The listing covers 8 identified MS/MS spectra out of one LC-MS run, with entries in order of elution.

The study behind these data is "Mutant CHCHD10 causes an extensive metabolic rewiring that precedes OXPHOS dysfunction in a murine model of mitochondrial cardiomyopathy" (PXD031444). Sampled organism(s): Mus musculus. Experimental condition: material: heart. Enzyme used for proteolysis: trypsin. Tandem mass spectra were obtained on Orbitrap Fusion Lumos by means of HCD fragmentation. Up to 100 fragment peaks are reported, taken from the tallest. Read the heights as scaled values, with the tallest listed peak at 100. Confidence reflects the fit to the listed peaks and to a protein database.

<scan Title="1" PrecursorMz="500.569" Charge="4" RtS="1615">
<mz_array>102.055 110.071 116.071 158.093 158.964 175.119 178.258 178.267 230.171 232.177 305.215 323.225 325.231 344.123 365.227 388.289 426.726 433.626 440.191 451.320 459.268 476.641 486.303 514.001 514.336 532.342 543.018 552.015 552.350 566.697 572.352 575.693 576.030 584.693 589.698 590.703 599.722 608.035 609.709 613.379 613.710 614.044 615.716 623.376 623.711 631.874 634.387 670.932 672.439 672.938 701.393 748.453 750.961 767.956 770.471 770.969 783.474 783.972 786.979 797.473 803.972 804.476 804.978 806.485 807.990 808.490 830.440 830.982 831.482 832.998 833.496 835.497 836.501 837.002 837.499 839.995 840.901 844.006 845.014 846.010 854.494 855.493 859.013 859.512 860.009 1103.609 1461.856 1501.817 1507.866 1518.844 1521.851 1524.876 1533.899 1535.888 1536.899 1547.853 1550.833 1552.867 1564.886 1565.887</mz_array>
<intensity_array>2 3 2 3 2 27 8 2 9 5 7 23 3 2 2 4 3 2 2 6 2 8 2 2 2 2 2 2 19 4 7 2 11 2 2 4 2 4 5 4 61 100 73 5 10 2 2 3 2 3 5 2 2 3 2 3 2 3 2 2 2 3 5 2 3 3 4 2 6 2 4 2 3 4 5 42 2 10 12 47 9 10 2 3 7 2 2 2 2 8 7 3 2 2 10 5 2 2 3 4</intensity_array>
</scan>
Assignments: 175.119 is y1 | 459.268 is y4 | 572.352 is y5 | 701.393 is y6 | 830.440 is y7 | 631.874 is y8++ | 433.626 is b3+++ | 476.641 is b4+++ | 514.336 is b5+++ | 552.350 is b6+++ | 576.030 is b7+++ | 158.093 is y1-NH3 | 102.055 is imm E | 305.215 is cleaved tag
Ranking:
1. (+304.21)-K(+304.21)K(+304.21)EELNAVR (fairly high)
Order not fixed by the main ion series: none

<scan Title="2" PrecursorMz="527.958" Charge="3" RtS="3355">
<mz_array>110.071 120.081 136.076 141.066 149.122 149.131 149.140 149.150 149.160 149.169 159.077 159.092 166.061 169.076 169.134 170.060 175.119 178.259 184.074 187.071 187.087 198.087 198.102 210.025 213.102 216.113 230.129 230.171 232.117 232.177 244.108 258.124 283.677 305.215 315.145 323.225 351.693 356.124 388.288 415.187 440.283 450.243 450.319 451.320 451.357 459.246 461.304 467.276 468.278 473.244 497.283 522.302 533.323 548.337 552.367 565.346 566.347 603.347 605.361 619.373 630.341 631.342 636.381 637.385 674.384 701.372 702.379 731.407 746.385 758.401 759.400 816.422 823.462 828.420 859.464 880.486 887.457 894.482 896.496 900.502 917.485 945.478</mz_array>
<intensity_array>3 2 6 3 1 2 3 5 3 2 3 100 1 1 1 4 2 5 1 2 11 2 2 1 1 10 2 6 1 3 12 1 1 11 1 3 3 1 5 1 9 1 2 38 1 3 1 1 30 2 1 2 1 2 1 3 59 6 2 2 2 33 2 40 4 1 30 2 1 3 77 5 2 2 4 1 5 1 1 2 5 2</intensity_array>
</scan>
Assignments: 451.320 is y1 | 566.347 is y2 | 283.677 is y2++ | 637.385 is y3 | 823.462 is y4 | 880.486 is y5 | 468.278 is b1 | 631.342 is b2 | 702.379 is b3 | 759.400 is b4 | 945.478 is b5 | 548.337 is y2-H2O | 619.373 is y3-H2O | 440.283 is a1 | 603.347 is a2 | 674.384 is a3 | 731.407 is a4 | 917.485 is a5 | 159.077 is internal AD-CO | 187.071 is internal AD | 216.113 is internal GW-CO | 230.129 is internal WA-CO | 244.108 is internal GW | 258.124 is internal WA | 315.145 is internal AGW | 136.076 is imm Y | 159.092 is imm W | 305.215 is cleaved tag
Ranking:
1. (+304.21)-YYAGWADK(+304.21) (high)
Order not fixed by the main ion series: none

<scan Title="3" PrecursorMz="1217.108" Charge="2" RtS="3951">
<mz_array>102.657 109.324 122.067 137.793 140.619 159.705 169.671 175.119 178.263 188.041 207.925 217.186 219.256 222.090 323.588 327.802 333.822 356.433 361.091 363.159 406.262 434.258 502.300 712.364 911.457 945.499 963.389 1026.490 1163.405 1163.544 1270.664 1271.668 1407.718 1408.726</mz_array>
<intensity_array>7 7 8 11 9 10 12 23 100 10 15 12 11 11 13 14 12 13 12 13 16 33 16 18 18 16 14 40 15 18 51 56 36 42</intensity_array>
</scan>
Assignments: 175.119 is y1 | 502.300 is y4 | 945.499 is y8 | 1270.664 is y11 | 1407.718 is y12 | 434.258 is b1 | 712.364 is b3 | 911.457 is b5 | 1026.490 is b6 | 1163.544 is b7 | 406.262 is a1 | 1271.668 is y11 13C | 1408.726 is y12 13C
Ranking:
1. (+304.21)-EMFAQDHPEVNSLEEVVR (fairly high)
Order not fixed by the main ion series: M2-F3, A4-Q5, P8-V10, N11-E14, E15-V17

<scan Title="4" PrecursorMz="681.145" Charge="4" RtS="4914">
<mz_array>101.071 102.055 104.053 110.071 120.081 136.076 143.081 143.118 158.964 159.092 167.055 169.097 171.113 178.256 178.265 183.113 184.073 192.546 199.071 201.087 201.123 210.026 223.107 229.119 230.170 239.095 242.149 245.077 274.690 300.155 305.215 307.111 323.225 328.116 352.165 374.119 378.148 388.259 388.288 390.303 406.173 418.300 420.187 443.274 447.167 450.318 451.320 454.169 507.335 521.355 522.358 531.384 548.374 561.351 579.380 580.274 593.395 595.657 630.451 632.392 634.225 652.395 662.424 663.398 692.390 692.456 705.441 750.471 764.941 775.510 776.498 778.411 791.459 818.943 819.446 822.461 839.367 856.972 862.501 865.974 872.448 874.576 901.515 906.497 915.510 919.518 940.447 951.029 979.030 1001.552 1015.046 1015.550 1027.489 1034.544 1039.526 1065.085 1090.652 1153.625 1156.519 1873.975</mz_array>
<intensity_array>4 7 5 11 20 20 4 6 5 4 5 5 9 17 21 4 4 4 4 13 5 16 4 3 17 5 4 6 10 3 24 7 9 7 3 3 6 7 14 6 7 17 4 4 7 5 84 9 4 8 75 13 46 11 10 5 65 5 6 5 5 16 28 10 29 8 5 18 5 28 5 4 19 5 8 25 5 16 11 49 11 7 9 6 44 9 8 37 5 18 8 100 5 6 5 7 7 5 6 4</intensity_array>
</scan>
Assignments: 451.320 is y1 | 522.358 is y2 | 593.395 is y3 | 692.456 is y4 | 418.300 is b1 | 531.384 is b2 | 662.424 is b3 | 775.510 is b4 | 874.576 is b5 | 1090.652 is b7 | 652.395 is b9++ | 764.941 is b11++ | 822.461 is b12++ | 865.974 is b13++ | 915.510 is b14++ | 951.029 is b15++ | 1015.550 is b16++ | 1065.085 is b17++ | 856.972 is b13-H2O++ | 906.497 is b14-H2O++ | 390.303 is a1 | 143.081 is internal AA | 143.118 is internal VA-CO | 171.113 is internal VA | 183.113 is internal VT-H2O | 201.087 is internal AE | 201.123 is internal VT | 229.119 is internal EV | 242.149 is internal VAA | 300.155 is internal VAE | 101.071 is imm Q | 102.055 is imm E | 104.053 is imm M | 305.215 is cleaved tag
Ranking:
1. (+304.21)-IIMIVTDGRPQDSVAEVAAK(+304.21) (high)
Order not fixed by the main ion series: T6-D7, G8-R9, P10-Q11

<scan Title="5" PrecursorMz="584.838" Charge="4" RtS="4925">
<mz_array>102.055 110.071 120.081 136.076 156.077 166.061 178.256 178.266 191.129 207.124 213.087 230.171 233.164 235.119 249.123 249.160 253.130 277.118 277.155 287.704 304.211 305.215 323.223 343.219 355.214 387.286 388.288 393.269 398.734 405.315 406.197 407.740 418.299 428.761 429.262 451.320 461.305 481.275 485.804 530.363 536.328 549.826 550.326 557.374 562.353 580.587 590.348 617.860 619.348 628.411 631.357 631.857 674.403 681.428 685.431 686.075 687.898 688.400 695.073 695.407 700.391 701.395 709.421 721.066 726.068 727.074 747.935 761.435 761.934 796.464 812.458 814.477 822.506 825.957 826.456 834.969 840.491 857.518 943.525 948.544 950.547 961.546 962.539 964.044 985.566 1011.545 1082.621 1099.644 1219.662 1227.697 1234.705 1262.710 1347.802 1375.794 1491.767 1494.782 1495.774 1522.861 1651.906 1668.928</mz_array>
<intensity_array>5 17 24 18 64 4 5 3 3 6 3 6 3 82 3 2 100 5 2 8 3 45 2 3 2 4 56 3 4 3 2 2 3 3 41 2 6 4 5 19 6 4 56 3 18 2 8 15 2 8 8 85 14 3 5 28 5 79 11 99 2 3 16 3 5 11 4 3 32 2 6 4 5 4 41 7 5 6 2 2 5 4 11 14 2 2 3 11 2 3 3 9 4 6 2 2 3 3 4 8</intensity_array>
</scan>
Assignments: 156.077 is y1 | 253.130 is y2 | 685.431 is y3 | 343.219 is y3++ | 814.477 is y4 | 407.740 is y4++ | 961.546 is y5 | 481.275 is y5++ | 619.348 is y7++ | 418.299 is b1 | 287.704 is b2++ | 323.223 is b3++ | 857.518 is b5 | 429.262 is b5++ | 485.804 is b6++ | 1099.644 is b7 | 550.326 is b7++ | 1262.710 is b8 | 631.857 is b8++ | 1375.794 is b9 | 688.400 is b9++ | 1522.861 is b10 | 761.934 is b10++ | 1651.906 is b11 | 826.456 is b11++ | 695.407 is b12+++ | 235.119 is y2-H2O | 796.464 is y4-H2O | 398.734 is y4-H2O++ | 943.525 is y5-H2O | 557.374 is b2-NH3 | 628.411 is b3-NH3 | 840.491 is b5-NH3 | 1082.621 is b7-NH3 | 1234.705 is a8 | 1347.802 is a9 | 213.087 is internal PD | 249.123 is internal FE-CO | 249.160 is internal YL-CO | 277.118 is internal FE | 277.155 is internal YL | 406.197 is internal LEY | 530.363 is internal K(+304.21)P | 562.353 is internal EK(+304.21) | 709.421 is internal FEK(+304.21) | 822.506 is internal LFEK(+304.21) | 102.055 is imm E | 110.071 is imm H | 120.081 is imm F | 136.076 is imm Y | 305.215 is cleaved tag
Ranking:
1. (+304.21)-LRAPDLEYLFEK(+304.21)PH (high)
Order not fixed by the main ion series: P4-D5

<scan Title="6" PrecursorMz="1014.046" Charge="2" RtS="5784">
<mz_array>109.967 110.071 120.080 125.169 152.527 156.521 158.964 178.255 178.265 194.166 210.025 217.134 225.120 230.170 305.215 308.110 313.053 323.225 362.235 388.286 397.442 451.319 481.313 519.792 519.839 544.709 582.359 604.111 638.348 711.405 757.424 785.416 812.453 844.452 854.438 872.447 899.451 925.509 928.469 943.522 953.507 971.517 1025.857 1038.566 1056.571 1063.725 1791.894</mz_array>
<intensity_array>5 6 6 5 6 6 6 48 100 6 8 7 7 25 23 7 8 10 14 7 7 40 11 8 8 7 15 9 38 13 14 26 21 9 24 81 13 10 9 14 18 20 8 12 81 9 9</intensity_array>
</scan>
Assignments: 451.319 is y1 | 582.359 is y2 | 711.405 is y3 | 812.453 is y4 | 1056.571 is y6 | 362.235 is b1 | 638.348 is b3 | 785.416 is b4 | 872.447 is b5 | 971.517 is b6 | 1038.566 is y6-H2O | 854.438 is b5-H2O | 953.507 is b6-H2O | 481.313 is a2 | 757.424 is a4 | 844.452 is a5 | 943.522 is a6 | 120.080 is imm F | 305.215 is cleaved tag
Ranking:
1. (+304.21)-GFEFSVPFTEMK(+304.21) (high)
Order not fixed by the main ion series: F2-E3, P7-F8

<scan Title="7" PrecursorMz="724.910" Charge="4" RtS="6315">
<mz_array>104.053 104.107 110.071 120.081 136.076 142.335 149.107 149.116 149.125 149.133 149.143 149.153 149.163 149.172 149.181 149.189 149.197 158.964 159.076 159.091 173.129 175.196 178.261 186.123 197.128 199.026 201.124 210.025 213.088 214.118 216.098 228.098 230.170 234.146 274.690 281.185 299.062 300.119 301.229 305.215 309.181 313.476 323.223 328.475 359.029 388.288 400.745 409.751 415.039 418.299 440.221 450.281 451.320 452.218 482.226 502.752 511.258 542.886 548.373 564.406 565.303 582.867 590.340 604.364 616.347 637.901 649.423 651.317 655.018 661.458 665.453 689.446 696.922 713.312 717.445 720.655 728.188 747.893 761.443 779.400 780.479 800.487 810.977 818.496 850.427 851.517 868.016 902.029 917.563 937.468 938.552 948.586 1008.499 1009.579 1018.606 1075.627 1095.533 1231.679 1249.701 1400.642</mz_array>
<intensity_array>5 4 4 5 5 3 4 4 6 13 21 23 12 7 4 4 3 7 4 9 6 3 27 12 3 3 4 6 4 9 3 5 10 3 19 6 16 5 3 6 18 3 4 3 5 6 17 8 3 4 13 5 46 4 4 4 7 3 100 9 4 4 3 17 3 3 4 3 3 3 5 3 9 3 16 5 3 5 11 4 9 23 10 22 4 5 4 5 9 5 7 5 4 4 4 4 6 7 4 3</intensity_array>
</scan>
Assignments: 451.320 is y1 | 548.373 is y2 | 274.690 is y2++ | 661.458 is y3 | 948.586 is y5 | 418.299 is b1 | 604.364 is b3 | 717.445 is b4 | 818.496 is b5 | 917.563 is b6 | 1018.606 is b7 | 1075.627 is b8 | 1249.701 is b10 | 800.487 is b5-H2O | 1231.679 is b10-H2O | 720.655 is precursor-NH3++++ | 300.119 is internal SPD | 159.091 is imm W | 305.215 is cleaved tag
Ranking:
1. (+304.21)-LGELTVTGSSPDSLSLSWTIPK(+304.21) (high)
Order not fixed by the main ion series: G2-E3, P11-S17, W18-T19

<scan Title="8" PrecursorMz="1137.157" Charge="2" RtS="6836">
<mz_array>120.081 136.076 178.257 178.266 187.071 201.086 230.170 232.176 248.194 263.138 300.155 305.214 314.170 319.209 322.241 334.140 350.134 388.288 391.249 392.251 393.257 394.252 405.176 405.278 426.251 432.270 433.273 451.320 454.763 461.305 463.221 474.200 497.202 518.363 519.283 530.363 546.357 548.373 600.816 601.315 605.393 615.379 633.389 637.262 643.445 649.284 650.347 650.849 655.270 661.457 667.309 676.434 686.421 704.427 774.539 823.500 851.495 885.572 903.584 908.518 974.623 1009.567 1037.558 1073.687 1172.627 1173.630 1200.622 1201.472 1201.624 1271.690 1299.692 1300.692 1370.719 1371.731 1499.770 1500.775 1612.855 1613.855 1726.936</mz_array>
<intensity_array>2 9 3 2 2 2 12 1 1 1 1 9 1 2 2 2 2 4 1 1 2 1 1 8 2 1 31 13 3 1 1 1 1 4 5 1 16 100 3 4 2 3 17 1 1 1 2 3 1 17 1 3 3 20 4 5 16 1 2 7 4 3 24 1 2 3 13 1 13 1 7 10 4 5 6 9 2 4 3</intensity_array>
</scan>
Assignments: 451.320 is y1 | 548.373 is y2 | 661.457 is y3 | 774.539 is y4 | 903.584 is y5 | 974.623 is y6 | 1073.687 is y7 | 433.273 is b1 | 546.357 is b2 | 633.389 is b3 | 704.427 is b4 | 851.495 is b5 | 908.518 is b6 | 1037.558 is b7 | 1200.622 is b8 | 1299.692 is b9 | 1370.719 is b10 | 1499.770 is b11 | 1612.855 is b12 | 530.363 is y2-H2O | 643.445 is y3-H2O | 885.572 is y5-H2O | 615.379 is b3-H2O | 686.421 is b4-H2O | 405.278 is a1 | 518.363 is a2 | 605.393 is a3 | 676.434 is a4 | 823.500 is a5 | 1009.567 is a7 | 1172.627 is a8 | 1271.690 is a9 | 187.071 is internal GE | 201.086 is internal AE | 263.138 is internal YV | 300.155 is internal VAE | 314.170 is internal AEI | 334.140 is internal FGE | 350.134 is internal GEY | 405.176 is internal AFGE | 463.221 is internal EYVA | 497.202 is internal FGEY | 120.081 is imm F | 136.076 is imm Y | 305.214 is cleaved tag | 1173.630 is a8 13C | 1201.624 is b8 13C | 1300.692 is b9 13C | 1371.731 is b10 13C | 1500.775 is b11 13C
Ranking:
1. (+304.21)-QLSAFGEYVAEILPK(+304.21) (high)
Order not fixed by the main ion series: none